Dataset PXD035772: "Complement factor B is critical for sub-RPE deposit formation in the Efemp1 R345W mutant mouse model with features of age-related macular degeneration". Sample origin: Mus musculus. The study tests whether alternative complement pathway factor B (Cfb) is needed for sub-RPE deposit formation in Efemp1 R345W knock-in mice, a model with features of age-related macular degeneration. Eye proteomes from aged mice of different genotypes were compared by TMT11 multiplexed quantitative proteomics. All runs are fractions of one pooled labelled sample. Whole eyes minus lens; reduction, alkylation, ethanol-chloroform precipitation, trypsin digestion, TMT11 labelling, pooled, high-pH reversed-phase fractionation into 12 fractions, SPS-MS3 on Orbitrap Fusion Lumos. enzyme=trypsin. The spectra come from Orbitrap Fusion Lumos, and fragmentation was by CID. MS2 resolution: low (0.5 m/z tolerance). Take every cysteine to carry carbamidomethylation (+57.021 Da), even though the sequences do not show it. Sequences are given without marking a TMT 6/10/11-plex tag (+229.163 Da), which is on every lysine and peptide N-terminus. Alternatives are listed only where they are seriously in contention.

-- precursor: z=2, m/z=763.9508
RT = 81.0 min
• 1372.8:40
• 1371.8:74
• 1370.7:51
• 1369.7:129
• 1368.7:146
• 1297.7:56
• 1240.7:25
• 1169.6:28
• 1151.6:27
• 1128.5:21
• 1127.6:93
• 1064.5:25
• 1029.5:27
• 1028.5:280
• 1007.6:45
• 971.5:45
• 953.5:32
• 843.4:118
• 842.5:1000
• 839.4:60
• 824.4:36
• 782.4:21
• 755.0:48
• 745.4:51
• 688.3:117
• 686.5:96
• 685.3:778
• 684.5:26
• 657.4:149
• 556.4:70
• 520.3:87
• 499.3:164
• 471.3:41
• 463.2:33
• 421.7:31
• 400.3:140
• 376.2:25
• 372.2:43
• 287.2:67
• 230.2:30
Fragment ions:
m/z 287.2: b1+
m/z 372.2: a2+
m/z 376.2: y1+
m/z 400.3: b2+
m/z 421.7: y7++
m/z 463.2: y2+
m/z 471.3: a3+
m/z 499.3: b3+
m/z 520.3: y3+
m/z 556.4: b4+
m/z 657.4: a5+
m/z 685.3: b5+
m/z 686.5: b5+ iso1
m/z 688.3: y5+
m/z 745.4: y6+
m/z 755.0: precursor-H2O++
m/z 782.4: b6+
m/z 824.4: y7-H2O+
m/z 839.4: b7+
m/z 842.5: y7+
m/z 843.4: y7+ iso1
m/z 953.5: y8-H2O+
m/z 971.5: y8+
m/z 1007.6: b9+
m/z 1028.5: y9+
m/z 1029.5: y9+ iso1
m/z 1064.5: b10+
m/z 1127.6: y10+
m/z 1128.5: y10+ iso1
m/z 1151.6: b11+
m/z 1240.7: y11+
Best candidate: GLVGEPGPAGSK
Chance of being right: 0.99
Alternative assignments: n/a
PTMs: only the fixed ones
Molecular formula: C62[13C]8H117N15[15N]2O20
Monoisotopic mass: 1525.8870 Da
Mass error: +0.0 ppm
Share of listed intensity explained: 87%
Neutral mass: 1525.887 Da